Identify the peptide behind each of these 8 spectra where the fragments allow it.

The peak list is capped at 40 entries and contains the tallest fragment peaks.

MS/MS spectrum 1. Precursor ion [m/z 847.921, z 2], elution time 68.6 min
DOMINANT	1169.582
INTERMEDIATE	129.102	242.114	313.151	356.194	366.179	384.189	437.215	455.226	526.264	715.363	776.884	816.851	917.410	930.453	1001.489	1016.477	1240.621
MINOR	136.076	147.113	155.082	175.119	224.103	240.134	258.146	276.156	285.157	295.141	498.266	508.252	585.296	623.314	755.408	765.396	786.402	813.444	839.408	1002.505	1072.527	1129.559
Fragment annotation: 129.102 y(1)-18, 147.113 y(1), 155.082 int(PG), 224.103 int(PGS-18), 240.134 b(3), 242.114 int(PGS), 258.146 y(2)-18, 276.156 y(2), 313.151 int(APGS), 356.194 a(5), 366.179 b(5)-18, 384.189 b(5), 437.215 b(6)-18, 455.226 b(6), 498.266 a(7), 508.252 b(7)-18, 526.264 b(7), 585.296 y(13)^2+, 623.314 b(8), 715.363 y(7), 765.396 b(10), 776.884 y(18)^2+, 786.402 y(8), 839.408 prec-17^2+, 930.453 y(10), 1001.489 y(11), 1072.527 y(12), 1169.582 y(13), 1240.621 y(14)
Call: AAPGSAAPAAGSAPAAAEEK
Confidence: 0.99
Mods: none | Cleavages seen: 12 of 19

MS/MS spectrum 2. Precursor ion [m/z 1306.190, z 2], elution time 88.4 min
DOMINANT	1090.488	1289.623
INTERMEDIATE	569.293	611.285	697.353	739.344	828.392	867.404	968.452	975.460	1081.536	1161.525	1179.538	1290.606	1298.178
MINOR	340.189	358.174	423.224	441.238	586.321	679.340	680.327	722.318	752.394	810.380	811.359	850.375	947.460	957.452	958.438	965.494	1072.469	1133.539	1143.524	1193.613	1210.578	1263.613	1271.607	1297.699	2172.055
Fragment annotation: 947.460 y(16)-18^2+, 965.494 b(9), 1297.699 prec-17^2+
Call: IITITGTQDQIQNAQYLLQNSVK with a sodium ion in place of a proton (+21.982 Da); the site is not settled
Confidence: 0.40

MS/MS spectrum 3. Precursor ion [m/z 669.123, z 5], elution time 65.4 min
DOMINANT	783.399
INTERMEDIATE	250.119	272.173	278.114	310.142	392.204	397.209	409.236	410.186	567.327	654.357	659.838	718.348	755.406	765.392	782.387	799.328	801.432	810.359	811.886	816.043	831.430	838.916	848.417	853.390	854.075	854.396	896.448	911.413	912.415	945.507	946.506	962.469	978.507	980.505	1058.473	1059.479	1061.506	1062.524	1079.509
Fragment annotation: 392.204 b(7)^2+, 567.327 b(5), 654.357 b(6), 659.838 b(12)-17^2+, 718.348 b(19)^3+, 755.406 a(7), 765.392 b(7)-18, 783.399 b(7), 801.432 y(7), 816.043 y(21)^3+, 838.916 b(15)^2+, 1061.506 y(9)
Call: VVRPDSELGERPPEDNQSFQYD(-18.01)HEAFLGK
Confidence: 0.30
Not ruled out: VVRPDSELGERPPEDNQS(-18.01)FQYDHEAFLGK, 0.05
Positional isomers that this scan does not fully resolve.

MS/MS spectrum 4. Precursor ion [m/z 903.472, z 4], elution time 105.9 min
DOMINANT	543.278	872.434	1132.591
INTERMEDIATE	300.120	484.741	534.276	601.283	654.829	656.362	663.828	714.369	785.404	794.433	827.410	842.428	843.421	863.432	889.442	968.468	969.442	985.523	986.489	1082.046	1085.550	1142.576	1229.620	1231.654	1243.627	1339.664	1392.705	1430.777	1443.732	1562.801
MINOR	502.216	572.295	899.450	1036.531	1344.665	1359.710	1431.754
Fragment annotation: nothing assigned
Call: no reliable match

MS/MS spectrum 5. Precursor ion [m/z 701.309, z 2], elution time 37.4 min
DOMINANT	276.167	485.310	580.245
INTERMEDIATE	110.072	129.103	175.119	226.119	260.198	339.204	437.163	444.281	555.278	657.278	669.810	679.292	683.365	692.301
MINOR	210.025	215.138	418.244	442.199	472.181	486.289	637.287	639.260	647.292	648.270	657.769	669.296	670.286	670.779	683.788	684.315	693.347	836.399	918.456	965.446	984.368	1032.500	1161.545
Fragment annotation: 175.119 y(1), 215.138 a(2), 276.167 y(2), 418.244 y(4), 437.163 b(4), 580.245 y(11)^2+, 692.301 prec-18^2+, 836.399 y(8), 965.446 y(9), 984.368 b(9)
Call: IEGDETSTEAATR, carrying a sodium ion in place of a proton (+21.982 Da) at an undetermined site
Confidence: 0.90

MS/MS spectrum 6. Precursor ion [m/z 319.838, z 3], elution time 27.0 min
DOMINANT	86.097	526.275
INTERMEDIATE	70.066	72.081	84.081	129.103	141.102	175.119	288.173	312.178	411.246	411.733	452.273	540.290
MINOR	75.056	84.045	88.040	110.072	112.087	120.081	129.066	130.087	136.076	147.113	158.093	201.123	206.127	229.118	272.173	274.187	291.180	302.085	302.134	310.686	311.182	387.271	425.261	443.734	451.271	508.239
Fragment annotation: 72.081 imm V, 86.097 imm L/I, 110.072 imm H, 112.087 imm R-17, 129.066 b(2), 158.093 y(1)-17, 175.119 y(1), 274.187 y(2), 291.180 y(4)^2+, 387.271 y(3), 411.733 y(7)-64^2+, 443.734 y(7)^2+
Call: AGM(+15.99)TH(+57.02)IVR
Confidence: 0.75

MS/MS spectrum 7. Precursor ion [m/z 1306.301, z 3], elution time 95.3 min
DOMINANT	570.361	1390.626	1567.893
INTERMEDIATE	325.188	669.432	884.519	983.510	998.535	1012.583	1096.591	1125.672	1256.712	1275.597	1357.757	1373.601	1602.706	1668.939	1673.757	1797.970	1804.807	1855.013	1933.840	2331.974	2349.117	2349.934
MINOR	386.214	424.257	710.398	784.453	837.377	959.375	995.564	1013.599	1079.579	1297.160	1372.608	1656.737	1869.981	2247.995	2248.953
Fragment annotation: nothing assigned
Call: no confident match

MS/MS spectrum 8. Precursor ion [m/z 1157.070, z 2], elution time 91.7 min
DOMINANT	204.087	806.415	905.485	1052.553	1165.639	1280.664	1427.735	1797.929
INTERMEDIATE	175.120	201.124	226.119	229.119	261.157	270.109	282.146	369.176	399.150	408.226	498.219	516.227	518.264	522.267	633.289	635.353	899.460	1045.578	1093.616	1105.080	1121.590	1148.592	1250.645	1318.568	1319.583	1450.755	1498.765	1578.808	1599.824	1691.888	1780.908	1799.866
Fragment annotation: 201.124 a(2), 229.119 b(2), 261.157 y(2), 369.176 b(4)-18, 408.226 y(3), 498.219 b(5)-18, 516.227 b(5), 518.264 int(PTTAF), 522.267 y(4), 633.289 int(PTTAFN(+0.98)), 635.353 y(5), 806.415 y(7), 899.460 y(16)^2+, 905.485 y(8), 1052.553 y(9), 1165.639 y(10), 1280.664 y(11), 1427.735 y(12), 1498.765 y(13), 1599.824 y(14), 1780.908 y(16)-17, 1797.929 y(16)
Call: VEGTEPTTAFN(+0.98)LFVGNLNFNK
Confidence: 0.99
Mods: deamidation on N11 | Cleavages seen: 14 of 20

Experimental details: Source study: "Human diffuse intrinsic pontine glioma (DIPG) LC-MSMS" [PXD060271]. The analysed material came from Homo sapiens. The digest was prepared with trypsin. Peptides were fragmented with HCD and the spectra were recorded on Q Exactive HF.